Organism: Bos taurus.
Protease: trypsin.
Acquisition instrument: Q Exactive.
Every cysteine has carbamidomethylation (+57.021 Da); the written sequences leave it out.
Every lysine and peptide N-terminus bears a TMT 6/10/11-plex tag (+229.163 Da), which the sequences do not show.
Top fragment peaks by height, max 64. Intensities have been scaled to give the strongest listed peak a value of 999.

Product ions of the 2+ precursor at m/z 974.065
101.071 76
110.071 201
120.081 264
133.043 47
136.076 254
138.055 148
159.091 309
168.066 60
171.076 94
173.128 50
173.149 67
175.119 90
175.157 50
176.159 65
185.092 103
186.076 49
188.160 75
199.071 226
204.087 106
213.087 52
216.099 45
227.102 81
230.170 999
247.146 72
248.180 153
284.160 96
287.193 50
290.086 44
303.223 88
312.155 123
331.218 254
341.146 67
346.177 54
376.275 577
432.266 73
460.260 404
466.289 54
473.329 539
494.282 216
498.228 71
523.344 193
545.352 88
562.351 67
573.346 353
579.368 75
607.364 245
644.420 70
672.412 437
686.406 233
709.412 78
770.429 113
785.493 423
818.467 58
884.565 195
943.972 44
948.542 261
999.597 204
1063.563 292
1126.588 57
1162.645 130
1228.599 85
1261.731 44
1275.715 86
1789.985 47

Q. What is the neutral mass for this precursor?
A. That works out to 1946.115 Da: (m/z − 1.00728) × 2.

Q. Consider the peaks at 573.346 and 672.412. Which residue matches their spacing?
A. The distance between the peaks is 99.066, which fits the residue mass of valine (V), 99.068.

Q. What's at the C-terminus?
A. Lysine (K).

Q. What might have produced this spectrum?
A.
#1 TELVLVN(deam)YVYFK, probability 0.99

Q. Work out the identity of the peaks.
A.
376.275  y1+
523.344  y2+
686.406  y3+
948.542  y5+
1063.563  y6+
1275.715  y8+
331.218  b1+
460.260  b2+
573.346  b3+
672.412  b4+
785.493  b5+
884.565  b6+
999.597  b7+
1162.645  b8+
1261.731  b9+
303.223  a1+
432.266  a2+
545.352  a3+
644.420  a4+
120.081  immonium F
136.076  immonium Y
230.170  intact tag